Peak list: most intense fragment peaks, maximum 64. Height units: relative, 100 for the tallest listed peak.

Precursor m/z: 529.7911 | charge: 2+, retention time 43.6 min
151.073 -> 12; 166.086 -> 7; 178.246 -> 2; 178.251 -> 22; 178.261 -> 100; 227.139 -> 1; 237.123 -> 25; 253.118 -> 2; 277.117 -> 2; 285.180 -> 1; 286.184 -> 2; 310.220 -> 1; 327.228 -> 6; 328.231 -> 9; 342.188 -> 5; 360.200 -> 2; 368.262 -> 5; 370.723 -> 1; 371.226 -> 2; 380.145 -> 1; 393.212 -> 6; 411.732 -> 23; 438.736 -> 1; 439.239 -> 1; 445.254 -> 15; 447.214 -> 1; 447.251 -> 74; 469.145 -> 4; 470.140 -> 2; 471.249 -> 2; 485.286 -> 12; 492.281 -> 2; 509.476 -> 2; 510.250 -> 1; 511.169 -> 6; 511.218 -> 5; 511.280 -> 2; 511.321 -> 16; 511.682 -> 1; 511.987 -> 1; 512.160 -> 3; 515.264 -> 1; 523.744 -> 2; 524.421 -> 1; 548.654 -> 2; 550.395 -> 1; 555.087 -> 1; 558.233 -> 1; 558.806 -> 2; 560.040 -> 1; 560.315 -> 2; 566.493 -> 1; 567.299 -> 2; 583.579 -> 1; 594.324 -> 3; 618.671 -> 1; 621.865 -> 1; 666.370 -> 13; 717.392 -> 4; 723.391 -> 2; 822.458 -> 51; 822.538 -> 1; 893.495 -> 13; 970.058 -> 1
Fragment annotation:
166.086: y1
237.123: y2
393.212: y4
492.281: y5
717.392: y7
342.188: b3
439.239: b4
567.299: b5
666.370: b6
723.391: b7
822.458: b8
411.732: b8(2+)
893.495: b9
447.251: b9(2+)
438.736: b9-17(2+)
First choice: RANPQVGVAF 0.99
Error: +0.7 ppm
Cleavages seen: 7 of 9

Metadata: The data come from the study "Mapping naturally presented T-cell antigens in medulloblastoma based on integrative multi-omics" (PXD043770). Source organism: Homo sapiens. The sample: material: brain tumor tissue; clinical group: medulloblastoma; extract: HLA class I immunoprecipitation (W6/32). Prep note: protease digestion skipped. The spectra come from Orbitrap Fusion Lumos, and fragmentation was by CID.